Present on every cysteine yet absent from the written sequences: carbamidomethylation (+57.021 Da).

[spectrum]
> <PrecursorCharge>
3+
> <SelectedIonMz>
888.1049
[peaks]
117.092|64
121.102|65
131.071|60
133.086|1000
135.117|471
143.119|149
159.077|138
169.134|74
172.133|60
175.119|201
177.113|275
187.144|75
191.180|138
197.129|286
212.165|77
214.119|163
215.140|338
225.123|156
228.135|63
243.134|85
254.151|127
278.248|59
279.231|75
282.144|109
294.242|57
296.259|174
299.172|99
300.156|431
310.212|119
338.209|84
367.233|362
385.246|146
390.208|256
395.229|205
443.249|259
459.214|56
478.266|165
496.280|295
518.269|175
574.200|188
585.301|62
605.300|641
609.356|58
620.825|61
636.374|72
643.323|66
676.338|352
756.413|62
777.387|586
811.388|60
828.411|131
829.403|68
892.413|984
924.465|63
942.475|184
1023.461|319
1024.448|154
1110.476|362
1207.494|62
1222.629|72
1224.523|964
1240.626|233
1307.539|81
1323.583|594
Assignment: ELGITLEDALNAVVNSMDTASQTNR
How sure: firm, 99%
Modifications: none | Elemental formula: C109H184N32O43S | Precursor mass error: +0.5 ppm | Backbone bonds with an ion: 16 of 24 | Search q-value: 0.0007 | From protein: Cilia- and flagella-associated protein 36 (Tb10.70.1130, Q38B23) | Taxon: Trypanosoma brucei | Neutral mass: 2661.293 Da
Fragment assignments: 892.413 y8, 1224.523 y11, 605.300 y5, 1323.583 y12, 777.387 y7, 300.156 b3, 1110.476 y10, 676.338 y6, 215.140 a2, 1023.461 y9, 496.280 b5-H2O, 390.208 y3, 1240.626 b12, 395.229 b4-H2O, 175.119 y1, 942.475 b9, 518.269 y4, 214.119 internal VN, 225.123 b2-H2O, 385.246 internal LGIT, 159.077 internal AS, 282.144 b3-H2O, 299.172 internal ALN, 243.134 b2, 1222.629 b12-H2O, 924.465 b9-H2O, 228.135 internal LN, 1207.494 y11-NH3, 756.413 b7, 609.356 b6-H2O

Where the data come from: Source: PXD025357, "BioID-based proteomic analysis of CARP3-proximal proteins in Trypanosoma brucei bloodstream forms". The sample was sourced from Trypanosoma brucei. Sample details: material: cells; time: bloodstream form. Proteins were cut into peptides with trypsin. MS/MS acquired on Q Exactive. Where isotope peaks gave a fragment's charge, it was converted to its singly charged m/z.